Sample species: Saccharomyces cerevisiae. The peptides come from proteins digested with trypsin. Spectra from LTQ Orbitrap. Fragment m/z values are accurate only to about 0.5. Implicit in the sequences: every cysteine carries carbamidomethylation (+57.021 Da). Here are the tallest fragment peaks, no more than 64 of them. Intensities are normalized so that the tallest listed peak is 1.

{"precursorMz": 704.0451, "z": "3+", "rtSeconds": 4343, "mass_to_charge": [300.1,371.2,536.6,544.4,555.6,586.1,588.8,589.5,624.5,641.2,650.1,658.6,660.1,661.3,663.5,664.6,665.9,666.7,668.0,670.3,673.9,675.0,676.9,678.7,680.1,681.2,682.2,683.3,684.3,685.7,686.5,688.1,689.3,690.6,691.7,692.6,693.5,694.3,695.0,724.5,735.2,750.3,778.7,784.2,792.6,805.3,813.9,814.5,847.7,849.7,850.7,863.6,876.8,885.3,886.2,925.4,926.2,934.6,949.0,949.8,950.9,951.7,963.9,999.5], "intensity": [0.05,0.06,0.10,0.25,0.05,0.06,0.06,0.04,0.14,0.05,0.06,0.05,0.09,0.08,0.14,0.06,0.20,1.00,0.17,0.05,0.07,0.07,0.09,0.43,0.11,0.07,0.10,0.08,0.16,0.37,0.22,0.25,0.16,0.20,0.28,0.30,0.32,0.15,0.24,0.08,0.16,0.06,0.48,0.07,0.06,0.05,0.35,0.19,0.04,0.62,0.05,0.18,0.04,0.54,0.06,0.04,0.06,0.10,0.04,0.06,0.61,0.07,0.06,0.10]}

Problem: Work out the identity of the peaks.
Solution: y10^2+ (536.6); y11^2+ (586.1); b12^2+ (588.8); b13^2+ (624.5); y12^2+ (650.1); b14^2+ (660.1); y6 (663.5); y6 13C (664.6); y20^3+ (666.7); y13^2+ (678.7); b15^2+ (724.5); y14^2+ (735.2); y15^2+ (778.7); y7 (792.6); y16^2+ (813.9); y17^2+ (849.7); y8 (863.6); y18^2+ (885.3); y9 (934.6); y19^2+ (950.9); y20^2+ (999.5)

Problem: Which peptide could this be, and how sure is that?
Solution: {"IPMAAASIGQVHAAELPSGQR(+6)": "99%"}

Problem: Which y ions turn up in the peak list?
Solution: y6, y7, y8, y9, y10, y11, y12, y13, y14, y15, y16, y17, y18, y19 and y20.

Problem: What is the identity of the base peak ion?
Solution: m/z 666.7 is due to y20^3+, that is, the last 20 residues (PMAAASIGQVHAAELPSGQR), charge 3+.

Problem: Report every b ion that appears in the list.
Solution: b12, b13, b14 and b15.